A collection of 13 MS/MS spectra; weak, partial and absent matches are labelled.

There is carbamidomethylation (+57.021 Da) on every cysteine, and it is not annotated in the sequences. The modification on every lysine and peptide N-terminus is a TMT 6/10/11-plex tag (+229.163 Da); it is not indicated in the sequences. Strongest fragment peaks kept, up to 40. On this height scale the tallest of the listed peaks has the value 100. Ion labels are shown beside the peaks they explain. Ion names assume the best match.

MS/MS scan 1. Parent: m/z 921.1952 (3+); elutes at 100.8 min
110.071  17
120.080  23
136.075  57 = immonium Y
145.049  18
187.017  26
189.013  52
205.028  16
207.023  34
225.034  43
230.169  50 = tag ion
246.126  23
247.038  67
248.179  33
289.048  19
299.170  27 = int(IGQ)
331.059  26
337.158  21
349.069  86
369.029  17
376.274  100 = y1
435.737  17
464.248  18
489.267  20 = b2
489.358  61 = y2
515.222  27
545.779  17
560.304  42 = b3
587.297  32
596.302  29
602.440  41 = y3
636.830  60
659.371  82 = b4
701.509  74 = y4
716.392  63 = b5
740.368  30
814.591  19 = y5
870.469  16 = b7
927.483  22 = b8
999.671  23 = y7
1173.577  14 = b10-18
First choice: CVAVGPGGYTVVVCIGQIVLLK at M+1 (confidence 0.98)

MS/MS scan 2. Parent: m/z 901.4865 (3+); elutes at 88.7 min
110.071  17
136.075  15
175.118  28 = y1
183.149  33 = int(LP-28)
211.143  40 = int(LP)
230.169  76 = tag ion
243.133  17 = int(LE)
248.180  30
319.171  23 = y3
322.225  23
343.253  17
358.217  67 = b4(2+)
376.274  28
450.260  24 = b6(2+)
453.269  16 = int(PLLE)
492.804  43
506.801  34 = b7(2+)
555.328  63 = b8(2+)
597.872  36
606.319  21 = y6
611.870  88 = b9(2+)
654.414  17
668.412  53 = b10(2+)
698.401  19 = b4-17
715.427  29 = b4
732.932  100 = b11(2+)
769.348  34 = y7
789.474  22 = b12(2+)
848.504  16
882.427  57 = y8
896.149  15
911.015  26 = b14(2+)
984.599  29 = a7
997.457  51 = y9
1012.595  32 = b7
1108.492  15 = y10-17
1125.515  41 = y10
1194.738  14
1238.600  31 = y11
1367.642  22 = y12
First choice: TLRDPSLPLLELQDIM[Dioxidation]TSVSGR (confidence 0.90)

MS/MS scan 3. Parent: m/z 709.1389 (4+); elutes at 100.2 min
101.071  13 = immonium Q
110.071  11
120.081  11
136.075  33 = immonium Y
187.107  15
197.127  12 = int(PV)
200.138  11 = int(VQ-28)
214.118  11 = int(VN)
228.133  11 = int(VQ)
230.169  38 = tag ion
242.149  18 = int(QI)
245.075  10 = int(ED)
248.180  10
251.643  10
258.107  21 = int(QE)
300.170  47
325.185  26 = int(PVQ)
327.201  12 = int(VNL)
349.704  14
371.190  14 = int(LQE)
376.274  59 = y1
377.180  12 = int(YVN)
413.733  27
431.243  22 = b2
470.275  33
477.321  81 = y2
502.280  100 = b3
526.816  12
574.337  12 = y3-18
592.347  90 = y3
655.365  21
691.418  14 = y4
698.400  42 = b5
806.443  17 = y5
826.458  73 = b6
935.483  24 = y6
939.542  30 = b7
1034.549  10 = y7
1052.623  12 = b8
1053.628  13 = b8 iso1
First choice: NSAPVQILQEYVNLVEDVDTK at M+1 (confidence 0.98)

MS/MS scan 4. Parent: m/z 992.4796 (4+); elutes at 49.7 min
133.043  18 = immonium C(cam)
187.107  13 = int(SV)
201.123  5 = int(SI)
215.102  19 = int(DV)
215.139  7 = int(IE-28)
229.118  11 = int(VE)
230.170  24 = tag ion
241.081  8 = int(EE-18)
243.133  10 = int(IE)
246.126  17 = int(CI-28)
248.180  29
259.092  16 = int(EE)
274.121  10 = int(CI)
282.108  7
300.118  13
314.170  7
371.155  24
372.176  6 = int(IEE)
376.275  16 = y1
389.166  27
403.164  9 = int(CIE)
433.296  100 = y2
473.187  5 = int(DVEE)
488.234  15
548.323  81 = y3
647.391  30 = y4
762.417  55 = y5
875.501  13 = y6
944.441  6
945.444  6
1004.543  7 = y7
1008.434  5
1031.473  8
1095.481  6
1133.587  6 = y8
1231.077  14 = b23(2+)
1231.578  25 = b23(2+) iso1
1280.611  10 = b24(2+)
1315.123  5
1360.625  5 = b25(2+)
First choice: VDVEESEASSSVSISHSASATGNVCIEEIDVDGK at M+1 (confidence 0.90)

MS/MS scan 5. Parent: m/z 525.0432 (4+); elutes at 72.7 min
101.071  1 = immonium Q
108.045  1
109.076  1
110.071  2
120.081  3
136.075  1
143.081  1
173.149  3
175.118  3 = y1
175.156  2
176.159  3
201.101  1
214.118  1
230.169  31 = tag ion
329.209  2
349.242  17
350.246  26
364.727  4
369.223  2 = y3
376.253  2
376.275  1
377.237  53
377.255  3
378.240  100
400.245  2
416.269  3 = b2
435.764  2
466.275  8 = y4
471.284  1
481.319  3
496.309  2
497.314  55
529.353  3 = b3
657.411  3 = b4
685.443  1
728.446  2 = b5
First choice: SVLQAAAAAAASM[Oxidation]QLPPPR at M+2 (confidence 0.90)

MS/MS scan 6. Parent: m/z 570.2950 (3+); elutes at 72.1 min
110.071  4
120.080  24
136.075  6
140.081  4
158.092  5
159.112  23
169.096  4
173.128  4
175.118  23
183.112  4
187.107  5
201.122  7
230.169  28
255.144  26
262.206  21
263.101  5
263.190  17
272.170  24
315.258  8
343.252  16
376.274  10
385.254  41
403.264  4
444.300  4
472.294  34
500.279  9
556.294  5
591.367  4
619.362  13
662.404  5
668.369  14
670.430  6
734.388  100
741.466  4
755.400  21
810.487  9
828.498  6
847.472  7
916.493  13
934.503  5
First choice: unassigned

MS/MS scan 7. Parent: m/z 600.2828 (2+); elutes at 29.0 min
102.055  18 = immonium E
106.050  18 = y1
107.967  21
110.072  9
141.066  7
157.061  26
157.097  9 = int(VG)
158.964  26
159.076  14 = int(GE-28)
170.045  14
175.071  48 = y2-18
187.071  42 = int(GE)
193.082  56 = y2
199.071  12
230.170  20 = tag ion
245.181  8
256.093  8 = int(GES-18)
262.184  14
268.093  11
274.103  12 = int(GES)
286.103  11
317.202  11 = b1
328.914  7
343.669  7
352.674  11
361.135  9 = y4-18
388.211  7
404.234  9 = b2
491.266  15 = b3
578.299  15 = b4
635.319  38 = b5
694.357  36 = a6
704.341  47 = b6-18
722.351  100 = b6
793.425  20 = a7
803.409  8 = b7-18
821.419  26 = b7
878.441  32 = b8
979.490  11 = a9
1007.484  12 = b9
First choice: SSSSGSVGESS (confidence 0.99)

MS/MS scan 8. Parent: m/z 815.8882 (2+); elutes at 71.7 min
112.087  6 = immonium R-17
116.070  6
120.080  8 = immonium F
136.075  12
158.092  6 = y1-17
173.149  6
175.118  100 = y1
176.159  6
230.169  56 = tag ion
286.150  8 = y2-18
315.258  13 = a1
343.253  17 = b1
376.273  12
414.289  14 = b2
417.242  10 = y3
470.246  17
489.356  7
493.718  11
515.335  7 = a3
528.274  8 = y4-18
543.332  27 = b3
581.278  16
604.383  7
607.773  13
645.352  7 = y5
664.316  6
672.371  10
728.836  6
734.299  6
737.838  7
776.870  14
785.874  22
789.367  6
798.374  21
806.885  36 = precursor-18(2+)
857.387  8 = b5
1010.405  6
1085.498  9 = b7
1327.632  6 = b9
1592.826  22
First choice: IAEEFEVELER and a calcium ion in place of two protons (+37.947 Da), position not fixed by the fragments (confidence 0.90)

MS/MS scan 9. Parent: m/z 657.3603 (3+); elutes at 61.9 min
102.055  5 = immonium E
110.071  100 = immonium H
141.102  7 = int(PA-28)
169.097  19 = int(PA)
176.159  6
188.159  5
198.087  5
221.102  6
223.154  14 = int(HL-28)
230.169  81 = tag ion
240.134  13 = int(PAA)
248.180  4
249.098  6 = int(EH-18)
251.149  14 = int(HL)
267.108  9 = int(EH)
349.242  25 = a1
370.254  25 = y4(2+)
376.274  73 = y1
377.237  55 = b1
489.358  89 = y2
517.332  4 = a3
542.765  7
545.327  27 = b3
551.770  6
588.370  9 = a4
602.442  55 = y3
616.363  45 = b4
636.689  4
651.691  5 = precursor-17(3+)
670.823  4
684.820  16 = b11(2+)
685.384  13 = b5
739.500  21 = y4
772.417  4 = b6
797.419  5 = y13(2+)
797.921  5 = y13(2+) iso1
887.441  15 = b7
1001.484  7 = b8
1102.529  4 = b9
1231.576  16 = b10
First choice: FPAAS[Dehydrated]SDNTEHLIK (confidence 0.55) or FPAASS[Dehydrated]DNTEHLIK (confidence 0.25) or FPAASSD[Dehydrated]NTEHLIK (confidence 0.05)
Localization is not certain.

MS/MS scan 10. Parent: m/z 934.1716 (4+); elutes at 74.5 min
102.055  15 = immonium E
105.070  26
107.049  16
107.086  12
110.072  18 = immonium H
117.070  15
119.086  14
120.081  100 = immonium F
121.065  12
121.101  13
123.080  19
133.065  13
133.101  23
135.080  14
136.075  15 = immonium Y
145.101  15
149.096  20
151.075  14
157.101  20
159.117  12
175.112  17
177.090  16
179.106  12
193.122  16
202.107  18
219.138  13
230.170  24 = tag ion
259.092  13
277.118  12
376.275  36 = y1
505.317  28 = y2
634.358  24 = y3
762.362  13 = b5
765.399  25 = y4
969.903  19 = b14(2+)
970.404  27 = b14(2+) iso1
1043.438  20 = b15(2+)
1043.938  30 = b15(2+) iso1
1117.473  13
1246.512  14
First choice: CAVSDVEM[Oxidation]QEHYDEFFEEVFTEMEEK at M+2 (confidence 0.85)

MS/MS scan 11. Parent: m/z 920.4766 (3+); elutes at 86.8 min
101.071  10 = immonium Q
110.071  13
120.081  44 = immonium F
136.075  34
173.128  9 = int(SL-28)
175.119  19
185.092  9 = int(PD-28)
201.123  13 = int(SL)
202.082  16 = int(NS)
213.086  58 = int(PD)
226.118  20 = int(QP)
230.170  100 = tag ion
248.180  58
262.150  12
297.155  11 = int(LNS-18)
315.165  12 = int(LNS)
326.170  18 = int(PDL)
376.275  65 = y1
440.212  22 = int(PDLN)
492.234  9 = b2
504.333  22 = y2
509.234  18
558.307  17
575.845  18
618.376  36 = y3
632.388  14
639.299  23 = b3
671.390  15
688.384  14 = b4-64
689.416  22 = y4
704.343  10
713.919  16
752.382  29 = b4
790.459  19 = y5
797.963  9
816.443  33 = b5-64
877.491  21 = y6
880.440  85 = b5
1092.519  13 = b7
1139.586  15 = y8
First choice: DM[Oxidation]FLQPDLNSLVDFSTANQK at M+2 (confidence 0.90) or DM[Oxidation]FLQPDLN[Deamidated]SLVDFSTANQK at M+1 (confidence 0.05)
The extra dalton could be deamidation or an isotope peak.

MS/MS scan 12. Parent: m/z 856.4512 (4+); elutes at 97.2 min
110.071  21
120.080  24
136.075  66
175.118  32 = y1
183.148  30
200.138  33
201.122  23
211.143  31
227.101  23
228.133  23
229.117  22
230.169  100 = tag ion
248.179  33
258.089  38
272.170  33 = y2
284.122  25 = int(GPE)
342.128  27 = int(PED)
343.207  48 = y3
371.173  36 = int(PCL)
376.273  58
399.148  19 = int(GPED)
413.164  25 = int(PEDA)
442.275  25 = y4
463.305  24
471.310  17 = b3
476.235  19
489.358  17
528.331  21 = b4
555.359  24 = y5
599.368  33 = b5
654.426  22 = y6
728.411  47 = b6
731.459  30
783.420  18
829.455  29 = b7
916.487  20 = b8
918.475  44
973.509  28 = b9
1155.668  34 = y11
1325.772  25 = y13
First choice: VAAGAETSGPEDAEVPCLLGISAETLVLVAPR at M+1 (confidence 0.90)

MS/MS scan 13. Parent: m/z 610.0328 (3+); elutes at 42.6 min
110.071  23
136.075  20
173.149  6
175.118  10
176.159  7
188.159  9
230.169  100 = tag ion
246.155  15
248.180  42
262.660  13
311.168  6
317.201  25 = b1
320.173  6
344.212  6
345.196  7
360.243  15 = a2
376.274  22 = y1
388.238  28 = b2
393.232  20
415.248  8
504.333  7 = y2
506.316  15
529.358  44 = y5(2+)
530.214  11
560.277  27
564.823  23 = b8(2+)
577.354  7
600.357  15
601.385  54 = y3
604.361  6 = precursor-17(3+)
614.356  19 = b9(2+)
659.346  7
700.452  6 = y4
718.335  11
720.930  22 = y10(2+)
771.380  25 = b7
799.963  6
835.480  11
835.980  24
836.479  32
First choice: SAPGGGN[Deamidated]KVPQK (confidence 0.98)

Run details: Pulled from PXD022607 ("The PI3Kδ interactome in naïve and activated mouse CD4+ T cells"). The specimen is from Mus musculus. Recorded for this sample: material: CD4+ T cell blasts; extract: streptavidin affinity purification; mixed: p110δ-AviTag vs control pull-down, unstimulated vs TCR-stimulated. enzyme=trypsin. The instrument in this experiment was Q Exactive Plus; ions were fragmented by HCD.